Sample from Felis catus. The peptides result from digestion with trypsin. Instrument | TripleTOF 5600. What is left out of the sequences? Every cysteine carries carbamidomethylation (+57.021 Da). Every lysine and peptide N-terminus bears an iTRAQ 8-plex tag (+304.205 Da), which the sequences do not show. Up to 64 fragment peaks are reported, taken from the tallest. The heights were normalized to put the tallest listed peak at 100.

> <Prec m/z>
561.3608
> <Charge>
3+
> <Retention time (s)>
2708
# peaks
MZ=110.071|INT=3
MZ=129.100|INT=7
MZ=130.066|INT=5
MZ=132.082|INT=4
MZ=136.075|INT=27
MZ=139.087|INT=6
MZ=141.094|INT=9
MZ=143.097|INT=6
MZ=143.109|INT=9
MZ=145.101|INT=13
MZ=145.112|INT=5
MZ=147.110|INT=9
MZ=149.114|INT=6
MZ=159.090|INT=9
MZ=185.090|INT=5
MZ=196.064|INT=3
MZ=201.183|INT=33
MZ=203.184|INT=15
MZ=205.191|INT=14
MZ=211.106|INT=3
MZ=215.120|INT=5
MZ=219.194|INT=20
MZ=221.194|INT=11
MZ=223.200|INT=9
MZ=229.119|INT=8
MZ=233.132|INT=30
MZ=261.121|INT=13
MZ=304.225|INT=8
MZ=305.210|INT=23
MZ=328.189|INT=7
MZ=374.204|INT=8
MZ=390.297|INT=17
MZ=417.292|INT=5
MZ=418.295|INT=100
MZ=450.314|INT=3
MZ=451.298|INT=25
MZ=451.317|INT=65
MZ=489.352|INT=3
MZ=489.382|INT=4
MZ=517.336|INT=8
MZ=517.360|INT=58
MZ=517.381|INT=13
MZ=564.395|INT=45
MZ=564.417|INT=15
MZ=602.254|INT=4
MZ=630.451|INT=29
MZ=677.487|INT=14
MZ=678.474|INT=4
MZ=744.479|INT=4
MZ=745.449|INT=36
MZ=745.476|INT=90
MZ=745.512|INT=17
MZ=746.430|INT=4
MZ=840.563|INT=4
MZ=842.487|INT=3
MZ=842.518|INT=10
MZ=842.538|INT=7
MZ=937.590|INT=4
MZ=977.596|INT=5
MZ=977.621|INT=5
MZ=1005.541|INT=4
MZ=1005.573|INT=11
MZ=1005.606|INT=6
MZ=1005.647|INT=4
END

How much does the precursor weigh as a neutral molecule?
In daltons, 1681.061, from (m/z − 1.00728) × 3.

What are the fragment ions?
451.32 y1 +K
564.40 y2 +L
677.49 y3 +L
840.56 y4 +Y
937.59 y5 +P
418.30 b1 +L
517.36 b2 +V
630.45 b3 +L
745.48 b4 +D
842.54 b5 +P
1005.61 b6 +Y
390.30 a1
977.60 a6
229.12 int LD
261.12 int PY
328.19 int VLD
374.20 int PYL
136.08 imm. Y

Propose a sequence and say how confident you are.
LVLDPYLLK
Certainty: firm

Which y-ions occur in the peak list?
y1, y2, y3, y4 and y5.